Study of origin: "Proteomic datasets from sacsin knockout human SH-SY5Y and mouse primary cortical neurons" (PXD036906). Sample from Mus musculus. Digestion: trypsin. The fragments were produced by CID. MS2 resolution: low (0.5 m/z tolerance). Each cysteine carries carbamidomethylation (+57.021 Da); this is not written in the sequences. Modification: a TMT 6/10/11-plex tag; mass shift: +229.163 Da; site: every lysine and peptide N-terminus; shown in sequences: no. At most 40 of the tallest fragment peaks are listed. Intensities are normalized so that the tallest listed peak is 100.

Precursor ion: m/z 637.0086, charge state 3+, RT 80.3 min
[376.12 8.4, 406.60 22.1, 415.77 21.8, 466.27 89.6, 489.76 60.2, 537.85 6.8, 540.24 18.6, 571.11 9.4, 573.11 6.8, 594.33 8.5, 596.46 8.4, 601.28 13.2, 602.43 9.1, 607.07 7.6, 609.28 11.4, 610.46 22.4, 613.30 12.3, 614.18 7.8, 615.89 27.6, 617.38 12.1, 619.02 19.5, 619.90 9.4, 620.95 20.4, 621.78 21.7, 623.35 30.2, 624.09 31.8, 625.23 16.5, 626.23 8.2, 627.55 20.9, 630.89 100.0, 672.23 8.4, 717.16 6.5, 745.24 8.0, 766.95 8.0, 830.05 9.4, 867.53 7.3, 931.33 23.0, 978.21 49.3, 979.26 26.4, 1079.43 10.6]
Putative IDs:
* DTAVTLTPFEDTLTR (confidence 0.90)
Theoretical neutral mass: 1908.0043 Da
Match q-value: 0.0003
Source protein: Trimeric intracellular cation channel type B (Tmem38b, Q9DAV9)
Residues: 228-242
Residues whose order the peaks leave open: D1-T5, P8-T14
Annotated peaks:
- b7²⁺, 466.27
- y8²⁺, 489.76
- y9²⁺, 540.24
- y10²⁺, 596.46
- p-H2O³⁺, 630.89
- b5, 717.16
- b14²⁺, 867.53
- b7, 931.33
- y8, 978.21
- y8 13C, 979.26
- y9, 1079.43